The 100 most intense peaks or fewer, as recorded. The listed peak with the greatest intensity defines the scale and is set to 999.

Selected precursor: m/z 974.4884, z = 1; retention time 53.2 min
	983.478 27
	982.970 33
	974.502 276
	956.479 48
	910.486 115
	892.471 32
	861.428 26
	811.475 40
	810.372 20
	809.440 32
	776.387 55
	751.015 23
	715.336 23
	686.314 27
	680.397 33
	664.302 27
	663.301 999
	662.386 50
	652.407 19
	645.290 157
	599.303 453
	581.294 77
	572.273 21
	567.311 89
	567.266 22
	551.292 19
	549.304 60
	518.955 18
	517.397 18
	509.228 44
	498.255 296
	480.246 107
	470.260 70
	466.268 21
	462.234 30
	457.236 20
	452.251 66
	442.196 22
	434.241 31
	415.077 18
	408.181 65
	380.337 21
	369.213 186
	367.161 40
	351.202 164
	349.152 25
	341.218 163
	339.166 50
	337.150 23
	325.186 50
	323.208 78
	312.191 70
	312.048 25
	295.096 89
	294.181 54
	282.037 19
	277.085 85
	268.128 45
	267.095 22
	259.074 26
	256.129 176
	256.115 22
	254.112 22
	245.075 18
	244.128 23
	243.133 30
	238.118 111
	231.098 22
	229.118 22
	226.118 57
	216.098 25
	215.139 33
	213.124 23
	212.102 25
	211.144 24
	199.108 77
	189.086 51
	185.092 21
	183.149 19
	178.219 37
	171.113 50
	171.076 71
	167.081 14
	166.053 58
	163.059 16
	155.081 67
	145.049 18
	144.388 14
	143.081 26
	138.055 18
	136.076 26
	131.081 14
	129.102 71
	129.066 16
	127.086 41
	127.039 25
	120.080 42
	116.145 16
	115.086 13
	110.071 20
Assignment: TPIPGTIEM(+15.99)
Reliability: 99%
Elemental formula: C42H71N9O15S
Precursor mass error: +2.1 ppm
Explained intensity: 55%
Bond coverage: 6 of 8
From protein: Desmoglein-2 (DSG2, Q14126)
Location: 645-653
Residues the ladder does not order: T1-P2, P4-G5
Peak labels: 663.301: y6, 599.303: y6-64, 498.255: int PGTIE, 369.213: int IPGT, 256.129: int PGT, 645.290: y6-18, 910.486: precursor-64, 238.118: int PGT-18, 567.311: b6, 295.096: y2, 277.085: y2-18, 199.108: b2, 312.191: b3, 408.181: y3, 549.304: b6-18, 166.053: y1, 776.387: y7, 662.386: b7-18, 171.113: a2, 956.479: precursor-18, 509.228: y4, 680.397: b7, 809.440: b8, 664.302: y6 iso1, 231.098: y2-64, 466.268: b5, 652.407: a7

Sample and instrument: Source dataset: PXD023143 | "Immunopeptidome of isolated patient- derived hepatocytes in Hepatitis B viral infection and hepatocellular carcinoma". The analysed material came from Homo sapiens. Conditions of this sample: extract: HLA-I bound peptides (immunoprecipitation). The peptides were measured without protease digestion. Spectra were recorded on Orbitrap Fusion Lumos using HCD fragmentation.